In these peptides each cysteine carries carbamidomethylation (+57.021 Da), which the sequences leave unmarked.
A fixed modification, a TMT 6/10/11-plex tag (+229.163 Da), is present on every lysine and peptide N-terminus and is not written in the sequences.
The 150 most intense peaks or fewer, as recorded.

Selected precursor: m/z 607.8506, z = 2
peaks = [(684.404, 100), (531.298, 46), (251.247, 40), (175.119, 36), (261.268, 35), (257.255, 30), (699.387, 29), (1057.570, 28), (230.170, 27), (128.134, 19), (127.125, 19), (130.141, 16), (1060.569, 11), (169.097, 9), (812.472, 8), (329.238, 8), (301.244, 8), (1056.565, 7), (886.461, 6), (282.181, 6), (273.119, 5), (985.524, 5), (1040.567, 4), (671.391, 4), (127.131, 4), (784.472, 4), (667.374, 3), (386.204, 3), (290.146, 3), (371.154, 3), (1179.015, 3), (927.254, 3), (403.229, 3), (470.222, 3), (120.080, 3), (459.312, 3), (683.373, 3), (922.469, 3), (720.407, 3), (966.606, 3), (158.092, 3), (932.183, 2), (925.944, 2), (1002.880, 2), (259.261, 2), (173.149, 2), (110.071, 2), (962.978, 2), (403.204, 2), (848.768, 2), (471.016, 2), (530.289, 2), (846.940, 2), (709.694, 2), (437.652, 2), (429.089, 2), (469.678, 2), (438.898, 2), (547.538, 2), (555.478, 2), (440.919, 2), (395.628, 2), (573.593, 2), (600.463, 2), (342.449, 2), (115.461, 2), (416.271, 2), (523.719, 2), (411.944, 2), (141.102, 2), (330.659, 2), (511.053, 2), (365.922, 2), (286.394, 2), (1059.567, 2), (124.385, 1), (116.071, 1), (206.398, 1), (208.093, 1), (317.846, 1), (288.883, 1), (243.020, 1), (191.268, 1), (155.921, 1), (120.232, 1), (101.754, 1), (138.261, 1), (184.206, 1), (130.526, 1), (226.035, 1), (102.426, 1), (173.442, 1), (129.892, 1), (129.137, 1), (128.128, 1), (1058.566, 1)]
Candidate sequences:
- VSDPAILDR: 0.99
Modified residues: only the fixed ones
Monoisotopic mass: 1213.6869 Da
Precursor mass error: -0.2 ppm
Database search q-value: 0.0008
Species: Mytilus galloprovincialis
Measured neutral mass: 1213.687 Da
Fragment annotation: tag reporter 127.125 | tag reporter 127.131 | tag reporter 128.128 | tag reporter 128.134 | tag reporter 129.137 | tag reporter 130.141 | PA-28 internal 141.102 | y(1)-17 158.092 | PA internal 169.097 | y(1) 175.119 | whole tag 230.170 | y(2)-17 273.119 | PAI internal 282.181 | y(2) 290.146 | a(1) 301.244 | b(1) 329.238 | SDPA internal 371.154 | y(3)-17 386.204 | y(3) 403.229 | b(2) 416.271 | b(3) 531.298 | y(6)-17 667.374 | a(5) 671.391 | y(6) 684.404 | b(5) 699.387 | a(6) 784.472 | b(6) 812.472 | y(8) 886.461

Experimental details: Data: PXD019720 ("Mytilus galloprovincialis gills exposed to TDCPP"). Sample source (organism): Mytilus galloprovincialis. Sample details: run type: fraction series; material: gills; mixed conditions: control, solvent control (acetone) and TDCPP 10 µg/L at 7 and 28 days; extract: high pH reversed-phase peptide fraction; fraction: fraction 3. The protein sample was treated with trypsin for digestion. The instrument was LTQ Orbitrap Elite.